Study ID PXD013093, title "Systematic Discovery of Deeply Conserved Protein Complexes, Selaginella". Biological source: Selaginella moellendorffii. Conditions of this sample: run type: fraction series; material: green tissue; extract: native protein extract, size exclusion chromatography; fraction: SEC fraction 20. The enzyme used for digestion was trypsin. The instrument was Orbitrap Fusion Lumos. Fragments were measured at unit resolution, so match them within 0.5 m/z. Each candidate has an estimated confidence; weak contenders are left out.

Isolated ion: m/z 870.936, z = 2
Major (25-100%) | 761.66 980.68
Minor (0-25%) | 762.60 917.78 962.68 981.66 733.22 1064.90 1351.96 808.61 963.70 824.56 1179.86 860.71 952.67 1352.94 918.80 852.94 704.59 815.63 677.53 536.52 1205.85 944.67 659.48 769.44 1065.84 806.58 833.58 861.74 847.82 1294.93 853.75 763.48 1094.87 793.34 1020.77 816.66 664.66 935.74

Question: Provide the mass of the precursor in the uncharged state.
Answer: Neutral mass = 2 × (m/z − 1.00728) = 1739.857 Da.

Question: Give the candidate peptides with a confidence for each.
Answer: FEIGDDFGVPGAFTIR
Reliability: 99%
Also possible: nothing close

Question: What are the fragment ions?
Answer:
536.52: y(4)
664.66: y(6)
761.66: y(7)
860.71: y(8)
917.78: y(9)
1064.90: y(10)
1179.86: y(11)
1351.96: y(13)
733.22: y(14)^2+
677.53: b(6)
824.56: b(7)
980.68: b(9)
1205.85: b(12)
659.48: b(6)-18
806.58: b(7)-18
962.68: b(9)-18
952.67: a(9)
762.60: y(7) isotope
861.74: y(8) isotope
918.80: y(9) isotope
963.70: b(9)-18 isotope
981.66: b(9) isotope
1065.84: y(10) isotope

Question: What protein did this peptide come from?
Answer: Lipoxygenase (SELMODRAFT_170977, D8RF95), residues 87 to 102; the same sequence is also encoded elsewhere (other genes: 1).

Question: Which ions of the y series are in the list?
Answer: y4, y6, y7, y8, y9, y10, y11, y13 and y14.

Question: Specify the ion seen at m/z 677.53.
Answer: The peak at m/z 677.53 belongs to b(6), i.e. the first 6 residues (FEIGDD), charge 1+.